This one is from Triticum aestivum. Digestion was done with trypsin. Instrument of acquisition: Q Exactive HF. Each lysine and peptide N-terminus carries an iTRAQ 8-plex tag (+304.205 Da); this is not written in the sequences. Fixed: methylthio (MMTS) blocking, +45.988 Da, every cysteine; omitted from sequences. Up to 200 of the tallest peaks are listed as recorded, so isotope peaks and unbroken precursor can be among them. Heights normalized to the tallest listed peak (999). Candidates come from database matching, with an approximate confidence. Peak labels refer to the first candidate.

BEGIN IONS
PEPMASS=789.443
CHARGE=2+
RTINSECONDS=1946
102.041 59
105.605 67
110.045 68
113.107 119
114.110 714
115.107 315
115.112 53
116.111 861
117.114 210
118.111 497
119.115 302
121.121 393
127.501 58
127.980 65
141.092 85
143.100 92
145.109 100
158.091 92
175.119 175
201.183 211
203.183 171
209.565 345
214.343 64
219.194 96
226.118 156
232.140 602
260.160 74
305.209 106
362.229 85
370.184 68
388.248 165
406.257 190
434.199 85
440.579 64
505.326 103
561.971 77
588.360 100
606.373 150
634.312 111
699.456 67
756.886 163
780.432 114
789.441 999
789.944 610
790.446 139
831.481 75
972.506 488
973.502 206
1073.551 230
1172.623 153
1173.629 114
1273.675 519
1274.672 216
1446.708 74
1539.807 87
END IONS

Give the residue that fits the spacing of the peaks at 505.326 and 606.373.
The observed gap, 101.047, agrees with the residue mass of threonine (T), 101.048.

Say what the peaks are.
y1 +R at 175.119; y2 +G at 232.140; y4 +SD at 434.199; y6 +TV at 634.312; y9 +PQI at 972.506; y10 +T at 1073.551; y11 +V at 1172.623; b1 +T at 406.257; b2 +V at 505.326; b3 +T at 606.373; b5 +PQ at 831.481; y1-NH3 at 158.091; b3-H2O at 588.360; precursor-H2O²⁺ at 780.432; precursor²⁺ at 789.441; int PQ at 226.118; tag ion at 305.209; reporter at 113.107; reporter at 114.110; reporter at 115.107; reporter at 115.112; reporter at 116.111; reporter at 117.114; reporter at 118.111; reporter at 119.115; reporter at 121.121; precursor²⁺ isotope at 789.944; precursor²⁺ 2nd isotope at 790.446; y9 isotope at 973.502; y11 isotope at 1173.629

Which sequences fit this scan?
TVTPQITVSDGR
Match probability: 0.99

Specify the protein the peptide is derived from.
galactinol--sucrose galactosyltransferase (CFC21_034409, A0A9R1JLH4), residues 2 to 13; it is shared, with other genes numbering 3.